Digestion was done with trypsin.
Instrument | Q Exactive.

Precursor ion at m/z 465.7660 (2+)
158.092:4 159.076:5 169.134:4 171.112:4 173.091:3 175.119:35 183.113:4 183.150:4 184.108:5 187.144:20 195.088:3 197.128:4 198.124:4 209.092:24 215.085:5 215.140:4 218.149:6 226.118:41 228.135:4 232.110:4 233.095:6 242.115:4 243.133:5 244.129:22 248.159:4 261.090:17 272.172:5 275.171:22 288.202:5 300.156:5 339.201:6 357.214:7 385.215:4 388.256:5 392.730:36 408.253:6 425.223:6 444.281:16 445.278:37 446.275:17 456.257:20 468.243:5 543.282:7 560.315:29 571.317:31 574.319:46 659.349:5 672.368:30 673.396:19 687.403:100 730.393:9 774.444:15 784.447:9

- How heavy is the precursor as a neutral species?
  The value is 929.517 Da, the product of (m/z − 1.00728) and 2.

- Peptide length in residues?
  It contains 9 residues.

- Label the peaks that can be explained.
  y2 +AK 218.149, y3 +G 275.171, y4 +L 388.256, y5 +G 445.278, y6 +E 574.319, y7 +L 687.403, y8++ +K 408.253, b2 +DK 244.129, b3 +L 357.214, b5 +EG 543.282, b2-H2O 226.118, b3-H2O 339.201, b4-H2O 468.243, internal GL 171.112, internal LE-CO 215.140, internal GLG 228.135, internal LE 243.133, internal LEG 300.156

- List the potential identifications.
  {"DKLEGLGAK": "very high, 99%"}

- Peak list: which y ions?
  y2, y3, y4, y5, y6, y7 and y8.

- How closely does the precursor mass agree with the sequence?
  Computed m/z 465.7664, giving -0.8 ppm error.

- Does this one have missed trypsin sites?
  Number missed: 1, directly after K2.